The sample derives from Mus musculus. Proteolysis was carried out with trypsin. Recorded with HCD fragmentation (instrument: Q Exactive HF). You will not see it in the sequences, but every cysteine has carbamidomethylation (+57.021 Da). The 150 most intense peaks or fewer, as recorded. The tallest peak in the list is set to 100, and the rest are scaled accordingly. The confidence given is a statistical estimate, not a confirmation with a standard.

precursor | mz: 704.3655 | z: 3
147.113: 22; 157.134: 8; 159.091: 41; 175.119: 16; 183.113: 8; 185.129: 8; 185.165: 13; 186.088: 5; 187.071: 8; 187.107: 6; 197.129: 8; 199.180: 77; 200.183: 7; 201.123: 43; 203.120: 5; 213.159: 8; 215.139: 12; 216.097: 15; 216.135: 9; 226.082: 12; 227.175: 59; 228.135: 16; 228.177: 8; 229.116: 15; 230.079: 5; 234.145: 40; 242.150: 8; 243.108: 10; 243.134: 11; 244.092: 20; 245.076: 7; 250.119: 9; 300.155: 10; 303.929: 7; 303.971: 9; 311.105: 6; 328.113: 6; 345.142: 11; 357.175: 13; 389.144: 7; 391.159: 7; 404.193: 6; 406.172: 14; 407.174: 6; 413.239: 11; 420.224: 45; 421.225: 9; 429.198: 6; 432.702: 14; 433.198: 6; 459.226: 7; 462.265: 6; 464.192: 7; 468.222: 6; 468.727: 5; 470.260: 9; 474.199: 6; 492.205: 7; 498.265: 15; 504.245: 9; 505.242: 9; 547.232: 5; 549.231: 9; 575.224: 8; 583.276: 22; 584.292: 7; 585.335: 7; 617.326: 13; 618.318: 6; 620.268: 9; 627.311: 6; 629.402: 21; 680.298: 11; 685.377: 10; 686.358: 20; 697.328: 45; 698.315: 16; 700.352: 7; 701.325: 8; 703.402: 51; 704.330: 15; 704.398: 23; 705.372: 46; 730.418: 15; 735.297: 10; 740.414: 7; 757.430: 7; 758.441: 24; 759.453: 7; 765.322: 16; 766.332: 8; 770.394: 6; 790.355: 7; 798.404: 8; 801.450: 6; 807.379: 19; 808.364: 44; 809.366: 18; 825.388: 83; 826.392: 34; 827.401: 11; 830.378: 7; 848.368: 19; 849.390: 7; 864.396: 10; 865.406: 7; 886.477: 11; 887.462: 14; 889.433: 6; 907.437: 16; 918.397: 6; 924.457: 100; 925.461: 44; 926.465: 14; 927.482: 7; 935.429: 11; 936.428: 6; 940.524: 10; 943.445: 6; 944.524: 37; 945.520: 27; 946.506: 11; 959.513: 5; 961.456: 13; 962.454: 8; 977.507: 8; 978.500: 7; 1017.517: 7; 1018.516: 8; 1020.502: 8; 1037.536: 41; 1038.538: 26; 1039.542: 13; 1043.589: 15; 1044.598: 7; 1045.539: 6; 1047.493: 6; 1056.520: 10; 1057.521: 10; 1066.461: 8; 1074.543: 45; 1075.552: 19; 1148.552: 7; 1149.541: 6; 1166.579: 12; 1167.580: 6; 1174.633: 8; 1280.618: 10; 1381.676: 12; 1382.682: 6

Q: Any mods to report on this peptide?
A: None.

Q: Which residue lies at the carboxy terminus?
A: It is lysine (K).

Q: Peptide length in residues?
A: The peptide has 18 residues.

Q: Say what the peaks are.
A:
y1 +K 147.113
y2 +S 234.145
y3 +W 420.224
y5 +NY 697.328
y6 +Q 825.388
y7 +V 924.457
y8 +L 1037.536
y9 +E 1166.579
y10 +N 1280.618
y11 +T 1381.676
b2 +IL 227.175
b7 730.418
b10 +TNE 1074.543
y2-H2O 216.135
y5-NH3 680.298
y6-H2O 807.379
y6-NH3 808.364
y6-H2O^2 404.193
y7-NH3 907.437
y8-NH3 1020.502
b9-H2O 927.482
b10-NH3 1057.521
a2 199.180
internal LV-CO 185.165
internal DA 187.071
internal LD-CO 201.123
internal LV 213.159
internal EL-CO 215.139
internal TN 216.097
internal NE-H2O 226.082
internal VQ 228.135
internal LD 229.116
internal QN 243.108
internal EL 243.134
internal NE 244.092
internal LDA 300.155
internal TNE 345.142
internal NEL 357.175
internal DAGF 391.159
internal QNY 406.172
internal LLDA 413.239
internal NYW 464.192
internal ELVQ 470.260
internal FTNE 492.205
internal VQNY 505.242
imm. W 159.091
a2 isotope 200.183
b2 isotope 228.177
internal QNY isotope 407.174
y3 isotope 421.225
y6-NH3 isotope 809.366
y6 isotope 826.392
y6 2nd isotope 827.401
y7 isotope 925.461
y7 2nd isotope 926.465
y8 isotope 1038.538
y8 2nd isotope 1039.542
b10 isotope 1075.552
y9 isotope 1167.580
y11 isotope 1382.682

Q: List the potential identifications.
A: ILLDAGFTNELVQNYWSK
Match confidence: 0.99